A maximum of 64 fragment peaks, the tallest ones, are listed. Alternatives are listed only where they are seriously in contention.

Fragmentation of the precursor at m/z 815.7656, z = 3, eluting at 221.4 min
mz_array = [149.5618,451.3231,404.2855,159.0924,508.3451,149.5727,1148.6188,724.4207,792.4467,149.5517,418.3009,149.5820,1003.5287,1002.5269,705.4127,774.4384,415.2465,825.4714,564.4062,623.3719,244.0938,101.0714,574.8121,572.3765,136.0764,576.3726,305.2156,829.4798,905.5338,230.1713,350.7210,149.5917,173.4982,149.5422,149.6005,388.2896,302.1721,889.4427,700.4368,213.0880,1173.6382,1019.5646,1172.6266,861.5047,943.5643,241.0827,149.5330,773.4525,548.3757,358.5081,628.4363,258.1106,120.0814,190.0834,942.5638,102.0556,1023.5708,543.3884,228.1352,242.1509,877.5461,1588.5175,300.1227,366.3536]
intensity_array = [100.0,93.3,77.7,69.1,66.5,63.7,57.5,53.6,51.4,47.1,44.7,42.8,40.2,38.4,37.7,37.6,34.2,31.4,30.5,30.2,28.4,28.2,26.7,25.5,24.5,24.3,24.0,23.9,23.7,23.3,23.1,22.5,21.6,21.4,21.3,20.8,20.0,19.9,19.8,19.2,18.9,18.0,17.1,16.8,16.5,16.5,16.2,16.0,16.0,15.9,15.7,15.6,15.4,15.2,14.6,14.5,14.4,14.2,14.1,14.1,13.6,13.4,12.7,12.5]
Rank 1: [TMTpro]-SALQ[Deamidated]SINEWASQTTDGK[TMTpro] (99%)
PTMs: a TMTpro tag on the N-terminus, deamidation on Q4 and a TMTpro tag on K17
Formula: C93[13C]14H171N23[15N]4O37
Monoisotopic mass: 2444.2680 Da
Matched intensity: 35%
Bonds covered: 10 of 16
Neutral mass: 2444.275 Da
Assigned peaks: 451.3231 = y1 | 159.0924 = W immonium | 508.3451 = y2 | 1148.6188 = b8 | 724.4207 = y4 | 792.4467 = b5 | 705.4127 = b4 | 774.4384 = b5-H2O | 825.4714 = y5 | 623.3719 = y3 | 101.0714 = Q immonium | 576.3726 = b3 | 305.2156 = intact tag | 905.5338 = b6 | 548.3757 = a3 | 102.0556 = E immonium

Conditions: Sample from Mus musculus. The digest was prepared with trypsin. Acquired on Orbitrap Fusion with HCD.